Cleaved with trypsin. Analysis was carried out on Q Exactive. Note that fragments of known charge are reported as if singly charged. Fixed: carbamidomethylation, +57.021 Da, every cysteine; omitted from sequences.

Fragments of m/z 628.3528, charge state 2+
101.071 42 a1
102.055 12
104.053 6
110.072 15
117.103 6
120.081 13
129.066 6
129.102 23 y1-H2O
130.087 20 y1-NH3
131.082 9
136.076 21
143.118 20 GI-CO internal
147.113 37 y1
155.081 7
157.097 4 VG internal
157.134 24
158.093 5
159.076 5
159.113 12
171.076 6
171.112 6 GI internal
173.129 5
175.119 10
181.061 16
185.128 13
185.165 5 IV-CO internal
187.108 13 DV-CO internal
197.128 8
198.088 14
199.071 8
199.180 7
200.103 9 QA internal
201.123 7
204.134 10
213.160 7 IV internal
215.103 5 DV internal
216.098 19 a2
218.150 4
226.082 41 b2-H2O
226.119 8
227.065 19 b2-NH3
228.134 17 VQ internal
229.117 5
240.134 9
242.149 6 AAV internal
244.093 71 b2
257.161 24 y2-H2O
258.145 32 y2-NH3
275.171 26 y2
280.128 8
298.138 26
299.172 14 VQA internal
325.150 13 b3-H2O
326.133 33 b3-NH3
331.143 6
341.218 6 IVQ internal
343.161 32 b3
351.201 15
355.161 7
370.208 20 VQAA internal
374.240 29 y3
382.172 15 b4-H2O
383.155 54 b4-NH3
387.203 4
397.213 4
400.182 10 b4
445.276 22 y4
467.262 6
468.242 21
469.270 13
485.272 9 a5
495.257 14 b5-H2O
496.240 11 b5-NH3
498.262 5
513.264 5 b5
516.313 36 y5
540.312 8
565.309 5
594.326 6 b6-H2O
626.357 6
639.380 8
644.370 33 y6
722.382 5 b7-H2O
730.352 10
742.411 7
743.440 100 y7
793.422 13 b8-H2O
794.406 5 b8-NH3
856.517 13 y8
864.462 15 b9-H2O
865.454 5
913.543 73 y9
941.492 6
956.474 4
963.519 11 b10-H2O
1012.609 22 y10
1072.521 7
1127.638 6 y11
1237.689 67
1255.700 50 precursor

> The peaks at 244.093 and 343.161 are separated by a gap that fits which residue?
It works out to 99.068, which fits valine (V) (residue mass 99.068).

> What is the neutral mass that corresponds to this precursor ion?
First m/z − 1.00728, then × 2: 1254.691 Da.

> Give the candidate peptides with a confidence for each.
QDVGIVQAAVQK (prob. 0.99)

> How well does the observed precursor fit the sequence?
Calculated m/z: 628.3539; error: -1.7 ppm.

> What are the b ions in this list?
b2, b3, b4 and b5.

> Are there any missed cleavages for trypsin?
No missed sites.